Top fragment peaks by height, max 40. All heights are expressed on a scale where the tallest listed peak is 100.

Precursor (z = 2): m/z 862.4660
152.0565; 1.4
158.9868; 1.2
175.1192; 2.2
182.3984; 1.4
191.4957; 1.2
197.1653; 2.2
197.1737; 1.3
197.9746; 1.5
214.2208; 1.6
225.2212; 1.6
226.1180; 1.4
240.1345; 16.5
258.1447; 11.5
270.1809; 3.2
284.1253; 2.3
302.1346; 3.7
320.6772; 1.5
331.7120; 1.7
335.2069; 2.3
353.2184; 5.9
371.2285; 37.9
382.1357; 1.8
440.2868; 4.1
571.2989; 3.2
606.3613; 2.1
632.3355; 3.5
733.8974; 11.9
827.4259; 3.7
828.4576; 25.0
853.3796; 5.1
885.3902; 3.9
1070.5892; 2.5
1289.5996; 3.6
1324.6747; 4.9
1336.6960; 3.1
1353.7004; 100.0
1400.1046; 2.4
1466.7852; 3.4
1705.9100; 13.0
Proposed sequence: EKLPGELEPVQAAQSK
Conf.: 0.90
Chemical formula: C75H126N20O26 | Mass error: +1.3 ppm | Bonds covered: 5 of 15 | Organism: Mus musculus | Order not shown by the fragments: E1-K2, P4-E6, L7-E8, P9-V10, Q11-K16
Labelled peaks: 632.3355 (y6), 828.4576 (y8 +PV), 1070.5892 (y10 +LE), 1353.7004 (y13 +PGE), 1466.7852 (y14 +L), 733.8974 (y14++), 258.1447 (b2 +EK), 371.2285 (b3 +L), 240.1345 (b2-H2O), 353.2184 (b3-H2O), 284.1253 (int(PGE))

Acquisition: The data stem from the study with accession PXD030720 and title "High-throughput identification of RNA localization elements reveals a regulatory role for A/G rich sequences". Origin (species): Mus musculus. Desthiobiotinylated in vitro transcribed RNA probes on streptavidin beads incubated with differentiated CAD or N2a cell lysate; eluates TCA-precipitated, microwave-assisted trypsin digestion; nanoAcquity UPLC with Q Exactive, HCD; MaxQuant label-free. Sample details: material: RNA pull-down eluate from differentiated neuronal cell lysate; extract: desthiobiotinylated RNA affinity purification. Proteins were cut into peptides with trypsin. Mass spectrometer: Q Exactive HF. Multiply charged fragments may be listed at their singly charged m/z, since the data were charge-deconvoluted.